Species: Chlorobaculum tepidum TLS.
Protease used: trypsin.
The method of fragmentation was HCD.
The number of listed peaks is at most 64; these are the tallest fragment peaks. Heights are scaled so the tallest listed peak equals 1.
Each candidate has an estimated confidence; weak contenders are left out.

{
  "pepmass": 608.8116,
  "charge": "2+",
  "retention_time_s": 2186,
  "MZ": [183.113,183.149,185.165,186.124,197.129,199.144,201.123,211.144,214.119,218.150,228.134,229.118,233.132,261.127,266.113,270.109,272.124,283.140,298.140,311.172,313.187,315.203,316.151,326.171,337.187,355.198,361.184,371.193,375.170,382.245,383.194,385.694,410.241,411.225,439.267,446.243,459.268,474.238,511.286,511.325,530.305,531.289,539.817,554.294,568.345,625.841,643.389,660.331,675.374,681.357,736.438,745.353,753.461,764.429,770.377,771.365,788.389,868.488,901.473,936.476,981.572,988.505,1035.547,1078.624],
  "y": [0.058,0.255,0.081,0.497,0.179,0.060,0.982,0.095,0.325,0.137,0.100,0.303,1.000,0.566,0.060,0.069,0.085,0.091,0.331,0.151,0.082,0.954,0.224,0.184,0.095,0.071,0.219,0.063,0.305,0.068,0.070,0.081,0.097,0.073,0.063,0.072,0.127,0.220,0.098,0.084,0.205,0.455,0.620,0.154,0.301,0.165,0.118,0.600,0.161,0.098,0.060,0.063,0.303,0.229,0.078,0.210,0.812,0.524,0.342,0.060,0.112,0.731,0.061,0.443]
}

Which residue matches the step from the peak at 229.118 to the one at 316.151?
It works out to 87.033, which fits serine (S) (residue mass 87.032).

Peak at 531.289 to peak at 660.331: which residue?
Gap of 129.042 observed, consistent with residue mass 129.043 for glutamate (E).

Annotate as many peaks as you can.
361.184 -> y3, 531.289 -> y5, 660.331 -> y6, 788.389 -> y7, 901.473 -> y8, 988.505 -> y9, 229.118 -> b2, 316.151 -> b3, 770.377 -> y7-H2O, 771.365 -> y7-NH3, 385.694 -> y7-H2O^2+, 298.140 -> b3-H2O, 411.225 -> b4-H2O, 201.123 -> a2, 228.134 -> GIG internal, 371.193 -> LQE internal

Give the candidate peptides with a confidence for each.
#1 DLSLQEGIGER | 0.99
Likely also present: M(ox)LNVVGDPIDGKGPVPAK (3+), giving 218.150 -> y2, 261.127 -> b2, 315.203 -> y3, 375.170 -> b3, 474.238 -> b4, 511.325 -> y5, 568.345 -> y6, 745.353 -> b7, 753.461 -> y8, 868.488 -> y9, 981.572 -> y10, 1078.624 -> y11